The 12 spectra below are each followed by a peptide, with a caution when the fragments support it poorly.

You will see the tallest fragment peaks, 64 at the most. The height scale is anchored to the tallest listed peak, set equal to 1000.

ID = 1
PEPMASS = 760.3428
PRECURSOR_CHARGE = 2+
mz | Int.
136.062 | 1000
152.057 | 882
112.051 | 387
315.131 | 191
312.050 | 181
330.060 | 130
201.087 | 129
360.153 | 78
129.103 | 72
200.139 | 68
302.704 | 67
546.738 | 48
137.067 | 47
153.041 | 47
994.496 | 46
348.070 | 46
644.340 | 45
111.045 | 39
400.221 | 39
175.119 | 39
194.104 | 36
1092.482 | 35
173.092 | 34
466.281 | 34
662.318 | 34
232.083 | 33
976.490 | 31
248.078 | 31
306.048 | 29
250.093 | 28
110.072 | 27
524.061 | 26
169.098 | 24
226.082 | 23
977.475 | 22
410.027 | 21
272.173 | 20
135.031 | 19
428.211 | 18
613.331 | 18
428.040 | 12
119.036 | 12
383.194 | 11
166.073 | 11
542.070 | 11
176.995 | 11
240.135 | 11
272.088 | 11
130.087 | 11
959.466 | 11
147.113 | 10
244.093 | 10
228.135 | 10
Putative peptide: AENIPPSS[+79.9663]PTNGQK, 65%; else AENIPPS[+79.9663]SPTNGQK, 20%
The doubt is over which residue is modified.
Fragment annotation under the best match:
- y1-H2O, 129.103
- y1-NH3, 130.087
- y1, 147.113
- a2, 173.092
- b2, 201.087
- b3, 315.131
- a4, 400.221
- b4, 428.211
- y10²⁺, 546.738
- y6, 644.340
- b10-H3PO4, 976.490
- y10-H3PO4, 994.496
- y10, 1092.482

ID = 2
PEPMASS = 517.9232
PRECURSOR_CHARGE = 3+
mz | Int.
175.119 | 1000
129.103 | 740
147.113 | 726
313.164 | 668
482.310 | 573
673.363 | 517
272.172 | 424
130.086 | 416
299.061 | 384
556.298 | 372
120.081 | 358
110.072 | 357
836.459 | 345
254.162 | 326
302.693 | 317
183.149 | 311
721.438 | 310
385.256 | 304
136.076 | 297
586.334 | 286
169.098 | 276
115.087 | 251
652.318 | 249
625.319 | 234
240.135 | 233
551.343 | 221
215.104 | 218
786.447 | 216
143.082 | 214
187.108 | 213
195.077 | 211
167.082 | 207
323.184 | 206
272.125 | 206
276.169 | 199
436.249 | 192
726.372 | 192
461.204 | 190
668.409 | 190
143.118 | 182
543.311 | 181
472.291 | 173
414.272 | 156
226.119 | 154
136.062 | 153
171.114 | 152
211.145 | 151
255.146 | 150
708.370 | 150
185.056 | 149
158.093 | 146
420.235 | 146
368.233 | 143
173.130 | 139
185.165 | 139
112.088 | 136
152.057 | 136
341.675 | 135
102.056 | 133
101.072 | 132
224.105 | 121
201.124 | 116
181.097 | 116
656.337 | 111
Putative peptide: AAQS[+79.9663]AGTVLSNSPIR, 60%; else AAQSAGT[+79.9663]VLSNSPIR, 35%
The doubt is over which residue is modified.
Fragment annotation under the best match:
- immonium Q, 101.072
- immonium R-NH3, 112.088
- a2, 115.087
- b2, 143.082
- y1-NH3, 158.093
- y1, 175.119
- y3-NH3, 368.233
- y3, 385.256
- y4, 472.291
- y5, 586.334
- y6-NH3, 656.337
- y6, 673.363
- y7, 786.447

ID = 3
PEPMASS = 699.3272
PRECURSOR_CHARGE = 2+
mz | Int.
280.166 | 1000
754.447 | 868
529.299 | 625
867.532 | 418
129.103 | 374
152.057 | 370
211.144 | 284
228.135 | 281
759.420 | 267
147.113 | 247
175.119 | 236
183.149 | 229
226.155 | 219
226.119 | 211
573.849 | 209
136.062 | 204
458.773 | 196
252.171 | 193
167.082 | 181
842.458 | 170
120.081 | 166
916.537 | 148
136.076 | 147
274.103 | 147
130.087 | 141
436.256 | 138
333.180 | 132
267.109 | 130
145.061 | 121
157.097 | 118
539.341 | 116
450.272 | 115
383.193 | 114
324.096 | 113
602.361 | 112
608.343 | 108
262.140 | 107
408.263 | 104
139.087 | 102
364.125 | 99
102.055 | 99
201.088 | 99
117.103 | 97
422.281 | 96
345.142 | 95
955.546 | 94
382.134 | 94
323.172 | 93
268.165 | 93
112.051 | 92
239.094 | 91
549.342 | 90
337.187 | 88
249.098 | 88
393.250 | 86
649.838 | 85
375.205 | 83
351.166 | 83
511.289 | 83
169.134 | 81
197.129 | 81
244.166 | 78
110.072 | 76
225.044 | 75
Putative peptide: SGEALT[+79.9663]PTMALAR, 90%
Fragment annotation:
- immonium E, 102.055
- b2, 145.061
- y1, 175.119
- b3, 274.103
- y6-NH3²⁺, 323.172
- b4, 345.142
- y7, 759.420
- y8-H3PO4, 842.458
- y9-H3PO4, 955.546

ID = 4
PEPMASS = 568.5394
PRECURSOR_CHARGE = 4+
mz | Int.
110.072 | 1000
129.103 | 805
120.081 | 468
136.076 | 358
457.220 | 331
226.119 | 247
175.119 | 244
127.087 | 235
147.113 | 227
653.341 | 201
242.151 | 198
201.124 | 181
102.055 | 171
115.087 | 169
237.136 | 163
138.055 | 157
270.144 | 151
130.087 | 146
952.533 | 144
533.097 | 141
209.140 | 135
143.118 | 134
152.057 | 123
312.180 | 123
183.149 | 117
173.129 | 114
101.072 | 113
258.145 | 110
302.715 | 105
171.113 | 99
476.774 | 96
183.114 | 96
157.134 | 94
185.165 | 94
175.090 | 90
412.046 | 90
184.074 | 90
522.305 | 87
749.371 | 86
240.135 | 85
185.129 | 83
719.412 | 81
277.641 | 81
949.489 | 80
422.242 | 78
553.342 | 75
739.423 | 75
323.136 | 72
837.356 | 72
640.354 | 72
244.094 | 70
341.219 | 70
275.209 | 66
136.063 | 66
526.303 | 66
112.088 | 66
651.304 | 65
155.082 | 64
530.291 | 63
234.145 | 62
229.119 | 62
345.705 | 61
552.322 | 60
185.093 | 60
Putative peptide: AM[+15.9949]LEHSLVESDPQVAEIMKK, 40%; else AMLEHSLVESDPQVAEIM[+15.9949]KK, 20%; else none of these, 40%
The doubt is over which residue is modified.
Fragment annotation under the best match:
- immonium Q, 101.072
- immonium E, 102.055
- immonium H, 110.072
- y1-H2O, 129.103
- y1-NH3, 130.087
- y1, 147.113
- b2-CH4SO, 155.082
- y2, 275.209
- y9²⁺, 522.305
- y6, 719.412

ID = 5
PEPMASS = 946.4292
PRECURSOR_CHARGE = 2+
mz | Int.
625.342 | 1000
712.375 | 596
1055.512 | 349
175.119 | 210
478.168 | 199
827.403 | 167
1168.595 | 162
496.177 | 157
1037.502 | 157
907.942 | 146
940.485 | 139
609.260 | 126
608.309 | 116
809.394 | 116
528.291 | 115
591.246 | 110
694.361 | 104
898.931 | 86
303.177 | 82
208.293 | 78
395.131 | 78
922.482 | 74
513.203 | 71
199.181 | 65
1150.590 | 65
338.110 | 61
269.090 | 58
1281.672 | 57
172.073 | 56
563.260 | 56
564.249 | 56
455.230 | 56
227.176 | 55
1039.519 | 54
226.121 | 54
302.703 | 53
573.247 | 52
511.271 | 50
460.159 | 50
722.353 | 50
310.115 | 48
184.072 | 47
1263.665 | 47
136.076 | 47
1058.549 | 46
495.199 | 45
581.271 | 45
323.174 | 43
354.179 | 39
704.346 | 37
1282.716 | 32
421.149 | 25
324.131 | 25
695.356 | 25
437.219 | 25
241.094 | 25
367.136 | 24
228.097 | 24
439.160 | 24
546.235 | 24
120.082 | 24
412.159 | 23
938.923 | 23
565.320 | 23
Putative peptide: GNGGS[+79.9663]GTLIDIDSPPQQR, 70%; else GNGGSGT[+79.9663]LIDIDSPPQQR, 30%
The doubt is over which residue is modified.
Fragment annotation under the best match:
- b2, 172.073
- y1, 175.119
- int. LI-CO, 199.181
- int. PQ, 226.121
- int. LI, 227.176
- b4-NH3, 269.090
- y2, 303.177
- int. PPQ, 323.174
- int. PQQ, 354.179
- b6-H3PO4, 412.159
- int. S[+79.9663]GTL, 439.160
- b7-H3PO4, 513.203
- y4, 528.291
- y5-NH3, 608.309
- y5, 625.342
- y6-H2O, 694.361
- y6, 712.375
- y7-H2O, 809.394
- y7, 827.403
- y8-H2O, 922.482
- y8, 940.485
- y9-H2O, 1037.502
- y9, 1055.512
- y10-H2O, 1150.590
- y10, 1168.595
- y11-H2O, 1263.665
- y11, 1281.672

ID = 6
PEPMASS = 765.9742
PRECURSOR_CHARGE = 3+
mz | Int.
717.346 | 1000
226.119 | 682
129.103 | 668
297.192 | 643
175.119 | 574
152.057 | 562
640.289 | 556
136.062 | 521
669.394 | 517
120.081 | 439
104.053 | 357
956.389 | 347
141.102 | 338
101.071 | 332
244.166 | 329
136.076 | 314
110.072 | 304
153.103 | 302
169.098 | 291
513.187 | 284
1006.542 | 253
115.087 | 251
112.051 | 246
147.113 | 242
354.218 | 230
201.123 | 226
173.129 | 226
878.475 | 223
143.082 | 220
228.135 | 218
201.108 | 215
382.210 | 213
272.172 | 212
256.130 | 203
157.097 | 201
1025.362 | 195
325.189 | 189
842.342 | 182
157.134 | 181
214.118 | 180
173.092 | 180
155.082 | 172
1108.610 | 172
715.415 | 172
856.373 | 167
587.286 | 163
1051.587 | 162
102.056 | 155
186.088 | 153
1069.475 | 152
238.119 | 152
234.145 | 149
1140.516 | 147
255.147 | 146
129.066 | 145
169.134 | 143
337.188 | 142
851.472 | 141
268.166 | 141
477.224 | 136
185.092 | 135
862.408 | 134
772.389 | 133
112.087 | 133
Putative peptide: RSEDGS[+79.9663]GGQAMALNSDYGNMR, 50%; else RS[+79.9663]EDGSGGQAMALNSDYGNMR, 40%
The doubt is over which residue is modified.
Fragment annotation under the best match:
- immonium Q, 101.071
- immonium E, 102.056
- immonium M, 104.053
- immonium R-NH3, 112.087
- immonium Y, 136.076
- y1, 175.119
- y4, 477.224
- b10²⁺, 513.187
- y5, 640.289
- y7, 842.342
- y8, 956.389
- b10, 1025.362
- y9, 1069.475
- y10, 1140.516

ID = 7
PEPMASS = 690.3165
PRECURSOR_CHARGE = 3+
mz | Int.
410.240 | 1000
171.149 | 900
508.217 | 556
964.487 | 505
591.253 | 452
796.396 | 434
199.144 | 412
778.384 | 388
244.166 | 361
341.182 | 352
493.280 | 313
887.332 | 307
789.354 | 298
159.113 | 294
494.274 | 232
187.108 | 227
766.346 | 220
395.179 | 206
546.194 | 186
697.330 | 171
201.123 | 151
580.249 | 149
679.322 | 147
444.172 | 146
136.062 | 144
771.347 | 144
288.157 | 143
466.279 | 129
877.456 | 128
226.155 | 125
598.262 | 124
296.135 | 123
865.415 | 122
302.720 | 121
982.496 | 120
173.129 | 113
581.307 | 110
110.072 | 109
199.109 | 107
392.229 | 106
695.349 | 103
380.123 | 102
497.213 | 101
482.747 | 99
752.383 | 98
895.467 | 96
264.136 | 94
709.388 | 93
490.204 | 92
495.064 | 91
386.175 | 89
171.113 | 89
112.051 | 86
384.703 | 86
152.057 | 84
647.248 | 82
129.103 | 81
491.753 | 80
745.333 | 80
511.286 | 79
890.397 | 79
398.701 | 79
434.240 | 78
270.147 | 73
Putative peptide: VVTGHSNTVSVTPTT[+79.9663]PS[+79.9663]PK, 70%; else VVTGHSNTVSVTPT[+79.9663]TPS[+79.9663]PK, 20%
The doubt is over which residue is modified.
Fragment annotation under the best match:
- immonium H, 110.072
- y1-H2O, 129.103
- int. VS-CO, 159.113
- int. TP-CO, 171.113
- a2, 171.149
- int. VT-CO, 173.129
- int. VS, 187.108
- int. TP, 199.109
- b2, 199.144
- int. VT, 201.123
- y2-H2O, 226.155
- y2, 244.166
- int. TVS-H2O, 270.147
- int. TVS, 288.157
- y5-H3PO4²⁺, 296.135
- int. PTT[+79.9663], 380.123
- y7-H3PO4²⁺, 395.179
- b8²⁺, 398.701
- y4-H3PO4, 410.240
- y7²⁺, 444.172
- a5, 466.279
- b10-H2O²⁺, 482.747
- y4-H2O, 490.204
- b10²⁺, 491.753
- b5, 494.274
- y4, 508.217
- b6, 581.307
- y5-H3PO4, 591.253
- b7, 695.349
- b8-H2O, 778.384
- y7-H3PO4, 789.354
- b8, 796.396
- b9-H2O, 877.456
- y7, 887.332
- y8-H3PO4, 890.397
- b9, 895.467
- b10-H2O, 964.487
- b10, 982.496

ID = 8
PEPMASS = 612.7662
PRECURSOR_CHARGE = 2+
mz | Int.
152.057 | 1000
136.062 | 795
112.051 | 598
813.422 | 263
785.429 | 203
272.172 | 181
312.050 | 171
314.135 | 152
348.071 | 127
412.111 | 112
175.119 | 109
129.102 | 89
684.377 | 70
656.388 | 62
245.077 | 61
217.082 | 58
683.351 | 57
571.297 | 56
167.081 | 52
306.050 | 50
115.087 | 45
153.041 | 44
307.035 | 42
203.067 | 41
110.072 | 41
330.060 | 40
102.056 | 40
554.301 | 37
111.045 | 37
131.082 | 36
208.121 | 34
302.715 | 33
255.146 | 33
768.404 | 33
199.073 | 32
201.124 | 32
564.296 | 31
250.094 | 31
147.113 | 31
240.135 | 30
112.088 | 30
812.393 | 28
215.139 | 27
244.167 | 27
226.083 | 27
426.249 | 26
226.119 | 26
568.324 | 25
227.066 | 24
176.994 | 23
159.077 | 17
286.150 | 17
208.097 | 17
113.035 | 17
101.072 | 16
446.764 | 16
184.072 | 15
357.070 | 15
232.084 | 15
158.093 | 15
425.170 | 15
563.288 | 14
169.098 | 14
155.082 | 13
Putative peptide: RSQQALEPS[+79.9663]E, 90%
Fragment annotation:
- immonium Q, 101.072
- immonium E, 102.056
- immonium R-NH3, 112.088
- y2-H3PO4, 217.082
- b5²⁺, 286.150
- y3-H3PO4, 314.135
- y3, 412.111
- b5, 571.297
- b6, 684.377
- a7, 785.429
- b7, 813.422

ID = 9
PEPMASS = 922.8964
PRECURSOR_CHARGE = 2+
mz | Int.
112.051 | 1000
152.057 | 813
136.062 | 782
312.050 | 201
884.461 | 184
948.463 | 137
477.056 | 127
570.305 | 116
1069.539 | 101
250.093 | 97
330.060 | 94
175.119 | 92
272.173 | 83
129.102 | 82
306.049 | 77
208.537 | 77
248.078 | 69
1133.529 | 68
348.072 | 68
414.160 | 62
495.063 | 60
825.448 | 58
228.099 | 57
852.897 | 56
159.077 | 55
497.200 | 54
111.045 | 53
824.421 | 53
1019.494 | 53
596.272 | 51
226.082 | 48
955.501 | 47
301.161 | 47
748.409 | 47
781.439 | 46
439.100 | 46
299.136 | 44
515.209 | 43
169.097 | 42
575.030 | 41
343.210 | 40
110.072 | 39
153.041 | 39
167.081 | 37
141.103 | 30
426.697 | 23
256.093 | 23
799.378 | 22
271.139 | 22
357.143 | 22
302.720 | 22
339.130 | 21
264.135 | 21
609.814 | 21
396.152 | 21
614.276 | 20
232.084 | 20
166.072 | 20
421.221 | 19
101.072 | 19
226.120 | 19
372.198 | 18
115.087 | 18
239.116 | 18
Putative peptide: SASADT[+79.9663]VNAPSNTQM[+15.9949]VR, 60%; else SAS[+79.9663]ADTVNAPSNTQM[+15.9949]VR, 25%; else S[+79.9663]ASADTVNAPSNTQM[+15.9949]VR, 5%
The doubt is over which residue is modified.
Fragment annotation under the best match:
- immonium Q, 101.072
- b2, 159.077
- y1, 175.119
- b3-H2O, 228.099
- b4-H2O, 299.136
- b5-H2O, 414.160
- y3, 421.221
- b6-H3PO4, 515.209
- b7-H3PO4, 614.276
- y8-CH4SO, 884.461
- y8, 948.463
- y9-CH4SO, 955.501
- y9, 1019.494
- y10-CH4SO, 1069.539
- y10, 1133.529

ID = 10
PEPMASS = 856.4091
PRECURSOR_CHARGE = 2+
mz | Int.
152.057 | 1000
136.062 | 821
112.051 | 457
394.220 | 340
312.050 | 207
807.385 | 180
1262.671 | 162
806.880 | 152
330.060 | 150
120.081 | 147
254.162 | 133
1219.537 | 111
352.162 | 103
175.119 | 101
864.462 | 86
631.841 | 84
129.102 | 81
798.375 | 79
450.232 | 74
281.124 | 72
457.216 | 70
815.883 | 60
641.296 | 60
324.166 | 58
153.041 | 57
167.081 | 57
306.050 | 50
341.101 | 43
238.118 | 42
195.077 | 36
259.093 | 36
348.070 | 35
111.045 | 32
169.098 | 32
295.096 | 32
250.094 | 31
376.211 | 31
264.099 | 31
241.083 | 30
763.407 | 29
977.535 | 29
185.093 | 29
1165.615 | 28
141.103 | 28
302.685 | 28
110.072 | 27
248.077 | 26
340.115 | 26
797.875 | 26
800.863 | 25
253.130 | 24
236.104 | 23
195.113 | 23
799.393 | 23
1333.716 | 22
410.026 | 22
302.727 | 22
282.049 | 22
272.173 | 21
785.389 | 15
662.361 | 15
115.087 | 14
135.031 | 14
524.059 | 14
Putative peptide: NS[+79.9663]PAPSTITTASSNKR, 90%
Fragment annotation:
- y1, 175.119
- b3-H3PO4, 281.124
- b2, 282.049
- b4-H3PO4, 352.162
- y12²⁺, 631.841
- y6, 662.361
- y7, 763.407
- y15²⁺, 799.393
- y8, 864.462
- y9, 977.535
- y11, 1165.615
- y12, 1262.671
- y13, 1333.716

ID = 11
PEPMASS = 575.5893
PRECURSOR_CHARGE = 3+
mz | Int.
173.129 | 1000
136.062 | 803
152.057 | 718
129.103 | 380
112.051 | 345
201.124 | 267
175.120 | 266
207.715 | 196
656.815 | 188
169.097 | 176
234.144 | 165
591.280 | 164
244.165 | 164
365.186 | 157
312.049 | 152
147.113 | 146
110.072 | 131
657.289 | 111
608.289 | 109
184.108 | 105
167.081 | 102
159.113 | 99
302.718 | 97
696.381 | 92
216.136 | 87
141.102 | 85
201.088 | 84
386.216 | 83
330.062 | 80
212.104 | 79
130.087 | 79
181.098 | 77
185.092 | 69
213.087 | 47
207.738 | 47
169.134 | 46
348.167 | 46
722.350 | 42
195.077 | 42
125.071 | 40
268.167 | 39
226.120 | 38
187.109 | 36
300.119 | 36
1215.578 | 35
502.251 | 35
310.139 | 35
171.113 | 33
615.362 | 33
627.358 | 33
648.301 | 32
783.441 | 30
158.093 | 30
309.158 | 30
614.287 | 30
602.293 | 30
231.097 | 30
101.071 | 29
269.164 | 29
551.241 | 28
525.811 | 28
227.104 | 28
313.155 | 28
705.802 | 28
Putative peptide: SLNPPDSKQS[+79.9663]PEMSK, 95%
Fragment annotation:
- immonium Q, 101.071
- y1-H2O, 129.103
- y1-NH3, 130.087
- y1, 147.113
- a2, 173.129
- b2, 201.124
- y2-H2O, 216.136
- y2, 234.144
- int. PDS, 300.119
- int. NPP, 309.158
- int. PPD, 310.139
- y3, 365.186
- y9-H3PO4²⁺, 502.251
- y9²⁺, 551.241
- y5, 591.280
- y11-H3PO4²⁺, 608.289
- y12-H3PO4²⁺, 656.815
- y12²⁺, 705.802
- y11-H3PO4, 1215.578

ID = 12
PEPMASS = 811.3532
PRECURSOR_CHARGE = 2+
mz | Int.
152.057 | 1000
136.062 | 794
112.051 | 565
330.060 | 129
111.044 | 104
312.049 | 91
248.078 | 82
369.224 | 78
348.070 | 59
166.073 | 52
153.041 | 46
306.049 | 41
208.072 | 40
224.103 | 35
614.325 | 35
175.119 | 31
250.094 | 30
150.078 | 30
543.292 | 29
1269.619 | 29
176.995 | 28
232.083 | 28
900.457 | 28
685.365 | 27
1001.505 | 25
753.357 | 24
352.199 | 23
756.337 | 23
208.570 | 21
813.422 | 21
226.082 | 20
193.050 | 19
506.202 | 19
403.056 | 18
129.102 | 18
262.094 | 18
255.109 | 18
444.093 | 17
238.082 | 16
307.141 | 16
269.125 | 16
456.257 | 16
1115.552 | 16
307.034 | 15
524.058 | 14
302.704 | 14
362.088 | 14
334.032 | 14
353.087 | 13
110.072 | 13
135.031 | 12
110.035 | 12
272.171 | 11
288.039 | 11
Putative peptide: QGS[+79.9663]PGNTSQAASSPPR, 90%
Fragment annotation:
- y1, 175.119
- b3-H3PO4, 255.109
- y2, 272.171
- y3-NH3, 352.199
- b3, 353.087
- y3, 369.224
- y4, 456.257
- y5, 543.292
- y6, 614.325
- y7, 685.365
- y8, 813.422
- y9, 900.457
- y10, 1001.505
- y11, 1115.552
- y13, 1269.619

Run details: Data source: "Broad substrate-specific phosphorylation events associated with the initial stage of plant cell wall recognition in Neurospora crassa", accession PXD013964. The sample is from Neurospora crassa. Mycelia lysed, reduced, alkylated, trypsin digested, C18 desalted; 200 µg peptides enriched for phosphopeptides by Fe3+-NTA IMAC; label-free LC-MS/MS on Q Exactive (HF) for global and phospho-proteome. The digesting enzyme was trypsin.